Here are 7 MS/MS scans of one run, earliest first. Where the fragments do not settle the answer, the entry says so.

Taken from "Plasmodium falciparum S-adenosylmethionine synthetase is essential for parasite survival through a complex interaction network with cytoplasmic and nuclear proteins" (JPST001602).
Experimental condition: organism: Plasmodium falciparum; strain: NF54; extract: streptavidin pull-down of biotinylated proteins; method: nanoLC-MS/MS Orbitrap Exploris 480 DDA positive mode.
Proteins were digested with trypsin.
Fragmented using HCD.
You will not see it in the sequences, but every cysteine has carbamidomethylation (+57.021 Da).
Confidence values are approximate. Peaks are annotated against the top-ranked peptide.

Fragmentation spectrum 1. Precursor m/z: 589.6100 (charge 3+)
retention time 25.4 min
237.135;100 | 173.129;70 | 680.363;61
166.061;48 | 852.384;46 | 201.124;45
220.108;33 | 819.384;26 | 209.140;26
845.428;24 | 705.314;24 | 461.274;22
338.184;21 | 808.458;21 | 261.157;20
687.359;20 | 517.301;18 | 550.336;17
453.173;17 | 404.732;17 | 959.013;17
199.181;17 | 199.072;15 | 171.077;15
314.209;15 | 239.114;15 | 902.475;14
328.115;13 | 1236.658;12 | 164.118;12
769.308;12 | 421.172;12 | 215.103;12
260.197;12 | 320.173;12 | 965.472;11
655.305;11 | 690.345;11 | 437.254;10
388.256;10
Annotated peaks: b2-H2O = 199.072, y2 = 261.157, b3-H2O = 328.115, y6 = 690.345, y7 = 819.384
Likeliest peptide: ESELFDNIEDAKDNK
Probability: 0.60
Also possible: anything else 0.40
Probable second peptide in the scan: VHTVLISTQHAEDIKYEQLK (4+), giving b2 = 237.135, y2 = 260.197, b3 = 338.184, y3 = 388.256, b4 = 437.254, y4 = 517.301, b5 = 550.336, y5 = 680.363, y6 = 808.458

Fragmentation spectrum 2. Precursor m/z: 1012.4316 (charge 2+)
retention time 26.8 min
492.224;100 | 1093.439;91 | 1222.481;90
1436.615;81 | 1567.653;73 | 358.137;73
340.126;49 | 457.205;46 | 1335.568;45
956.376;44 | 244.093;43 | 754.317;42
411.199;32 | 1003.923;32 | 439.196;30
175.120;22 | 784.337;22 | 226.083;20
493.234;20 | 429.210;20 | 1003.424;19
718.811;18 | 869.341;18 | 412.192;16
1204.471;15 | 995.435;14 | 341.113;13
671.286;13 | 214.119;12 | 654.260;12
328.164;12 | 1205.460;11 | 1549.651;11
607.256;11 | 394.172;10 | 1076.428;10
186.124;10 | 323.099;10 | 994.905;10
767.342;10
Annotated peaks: y1 = 175.120, internal-NV-CO = 186.124, internal-NV = 214.119, b2-H2O = 226.083, b2 = 244.093, internal-NNV = 328.164, b3-H2O = 340.126, b3-NH3 = 341.113, b3 = 358.137, a4 = 429.210, b4-H2O = 439.196, b4 = 457.205, y4 = 492.224, y5 = 607.256, b6-H2O = 671.286, y12++ = 718.811, y6 = 754.317, y13++ = 784.337, y7 = 869.341, y8 = 956.376, precursor-H2O++ = 1003.424, precursor-NH3++ = 1003.923, y9 = 1093.439, y10-H2O = 1204.471, y10-NH3 = 1205.460, y10 = 1222.481, y11 = 1335.568, y12 = 1436.615, y13-H2O = 1549.651, y13 = 1567.653
Likeliest peptide: ENNVMTIEHSDFDGMER
Probability: 0.99
Chemical formula: C82H126N24O32S2 | Cleavages seen: 13 of 16 | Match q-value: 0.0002

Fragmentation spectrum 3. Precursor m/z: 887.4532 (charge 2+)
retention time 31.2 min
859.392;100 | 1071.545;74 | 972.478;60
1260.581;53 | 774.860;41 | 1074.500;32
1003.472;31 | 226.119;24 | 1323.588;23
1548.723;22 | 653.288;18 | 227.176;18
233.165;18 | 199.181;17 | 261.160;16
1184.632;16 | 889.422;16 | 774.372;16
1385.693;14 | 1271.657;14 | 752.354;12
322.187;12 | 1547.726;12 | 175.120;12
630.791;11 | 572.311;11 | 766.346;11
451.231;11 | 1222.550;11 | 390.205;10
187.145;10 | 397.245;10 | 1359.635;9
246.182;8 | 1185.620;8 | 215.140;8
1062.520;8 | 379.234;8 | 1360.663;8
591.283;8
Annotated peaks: y1 = 175.120, a2 = 199.181, b2 = 227.176, y2 = 322.187, b4-H2O = 397.245, y3 = 451.231, y10++ = 630.791, y5 = 653.288, y6 = 752.354, y13++ = 774.372, y7 = 889.422, y8 = 1003.472, y9 = 1074.500, y10 = 1260.581, y11 = 1359.635, y13 = 1547.726
Likeliest peptide: ILSTVWANHVSDEFR
Probability: 0.99
Chemical formula: C80H120N22O24 | Cleavages seen: 11 of 14 | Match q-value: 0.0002

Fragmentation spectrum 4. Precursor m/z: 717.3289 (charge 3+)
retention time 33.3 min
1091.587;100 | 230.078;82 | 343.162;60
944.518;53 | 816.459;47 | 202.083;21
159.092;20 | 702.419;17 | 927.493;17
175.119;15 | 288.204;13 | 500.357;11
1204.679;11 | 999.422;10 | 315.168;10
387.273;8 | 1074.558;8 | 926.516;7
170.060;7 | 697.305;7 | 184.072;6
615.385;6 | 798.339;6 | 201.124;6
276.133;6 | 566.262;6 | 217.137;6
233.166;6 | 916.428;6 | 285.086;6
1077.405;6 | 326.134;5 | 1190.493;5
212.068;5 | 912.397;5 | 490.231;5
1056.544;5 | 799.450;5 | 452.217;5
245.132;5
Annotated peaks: Imm-W = 159.092, y4 = 452.217, y5 = 566.262, y6 = 697.305, y7 = 798.339, y8 = 912.397, b7-NH3 = 916.428, y9 = 999.422
Likeliest peptide: WDLNKFEFASNTMNSSMK
Probability: 0.90
Chemical formula: C94H140N24O30S2 | Cleavages seen: 6 of 17 | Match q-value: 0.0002
Probable second peptide in the scan: NDIFQNSDLVLR (2+), giving y1 = 175.119, b2 = 230.078, y2 = 288.204, b3 = 343.162, y3 = 387.273, b4 = 490.231, y4 = 500.357, y5 = 615.385, y6 = 702.419, y7 = 816.459, y8 = 944.518, y9 = 1091.587

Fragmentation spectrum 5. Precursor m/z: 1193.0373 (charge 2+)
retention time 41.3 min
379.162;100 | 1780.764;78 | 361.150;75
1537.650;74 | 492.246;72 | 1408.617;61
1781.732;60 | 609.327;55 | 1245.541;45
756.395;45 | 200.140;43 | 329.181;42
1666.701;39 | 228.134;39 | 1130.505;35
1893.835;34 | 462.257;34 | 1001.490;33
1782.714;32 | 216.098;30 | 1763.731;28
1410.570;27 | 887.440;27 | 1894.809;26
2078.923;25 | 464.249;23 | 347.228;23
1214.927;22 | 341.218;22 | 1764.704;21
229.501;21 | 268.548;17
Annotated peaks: internal-NL-CO = 200.140, internal-TN = 216.098, internal-NL = 228.134, internal-TNL = 329.181, internal-NLL = 341.218, y3 = 347.228, b3-H2O = 361.150, b3 = 379.162, y4 = 462.257, a4 = 464.249, b4 = 492.246, y5 = 609.327, y6 = 756.395, y7 = 887.440, y8 = 1001.490, y9 = 1130.505, y10 = 1245.541, y11 = 1408.617, y12 = 1537.650, y13 = 1666.701, y14-NH3 = 1763.731, y14 = 1780.764, y15 = 1893.835
Likeliest peptide: YTNLLNEEYDENMFFDSLK
Probability: 0.99
Chemical formula: C107H153N23O37S | Cleavages seen: 14 of 18 | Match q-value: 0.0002

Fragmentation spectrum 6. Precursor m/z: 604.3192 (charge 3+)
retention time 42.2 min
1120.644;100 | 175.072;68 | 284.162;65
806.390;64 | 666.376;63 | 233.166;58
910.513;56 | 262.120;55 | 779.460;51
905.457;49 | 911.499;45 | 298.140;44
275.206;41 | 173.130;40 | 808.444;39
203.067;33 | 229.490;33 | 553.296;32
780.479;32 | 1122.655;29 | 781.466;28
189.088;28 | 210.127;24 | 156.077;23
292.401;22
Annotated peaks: a2 = 175.072, b2 = 203.067, internal-FN = 262.120, y2 = 275.206, b3-H2O = 298.140, y4 = 553.296, y5 = 666.376, y6 = 779.460, y7 = 910.513, y9 = 1120.644
Likeliest peptide: DSLFNNPLMILYDKK
Probability: 0.99
Chemical formula: C83H131N19O24S | Cleavages seen: 7 of 14 | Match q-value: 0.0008

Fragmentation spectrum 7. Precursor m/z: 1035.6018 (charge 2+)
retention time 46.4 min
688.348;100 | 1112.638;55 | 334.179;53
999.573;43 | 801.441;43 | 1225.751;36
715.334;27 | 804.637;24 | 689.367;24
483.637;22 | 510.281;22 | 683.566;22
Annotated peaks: b3 = 334.179, y6 = 688.348, b7-NH3 = 715.334, y7 = 801.441, y9 = 999.573, y10 = 1112.638, y11 = 1225.751
Likeliest peptide: GYIVGQNIILVVLPEVESK
Probability: 0.90
Chemical formula: C96H160N22O28 | Cleavages seen: 6 of 18 | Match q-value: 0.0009